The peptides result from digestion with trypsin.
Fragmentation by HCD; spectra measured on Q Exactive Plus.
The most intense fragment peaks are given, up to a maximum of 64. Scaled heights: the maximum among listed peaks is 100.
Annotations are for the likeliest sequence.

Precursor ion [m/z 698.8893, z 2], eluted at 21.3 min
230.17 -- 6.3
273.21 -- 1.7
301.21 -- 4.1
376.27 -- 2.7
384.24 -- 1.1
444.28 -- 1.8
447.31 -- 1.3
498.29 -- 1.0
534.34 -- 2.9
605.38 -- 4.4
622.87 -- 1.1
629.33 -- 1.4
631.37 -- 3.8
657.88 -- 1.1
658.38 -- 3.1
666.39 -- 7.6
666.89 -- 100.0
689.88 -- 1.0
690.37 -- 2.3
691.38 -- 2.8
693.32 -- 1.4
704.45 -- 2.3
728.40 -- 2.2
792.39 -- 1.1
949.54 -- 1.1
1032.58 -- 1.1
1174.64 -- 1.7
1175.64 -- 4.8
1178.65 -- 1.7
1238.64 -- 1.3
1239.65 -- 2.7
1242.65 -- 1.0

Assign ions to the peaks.
ion	m/z
whole tag	230.17
a1	273.21
b1	301.21
y1	376.27
b2-64	384.24
y2	447.31
b3-64	498.29
y3	534.34
y4	605.38
b4-64	629.33
precursor-64^2	666.89
precursor-18^2	689.88
precursor-17^2	690.37
b4	693.32
y5	704.45
b5-64	728.40
b5	792.39
y7	949.54
y8-64	1032.58

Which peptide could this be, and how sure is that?
[+229.1629]-AM[+15.9949]NMVASAK[+229.1629], strong, 85% or [+229.1629]-AMNM[+15.9949]VASAK[+229.1629], very weak, 10%
These differ only in where the modification sits.

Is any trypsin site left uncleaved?
Missed sites: 0.

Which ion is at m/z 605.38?
The ion y4 accounts for m/z 605.38: the last 4 residues (ASAK), charge 1+.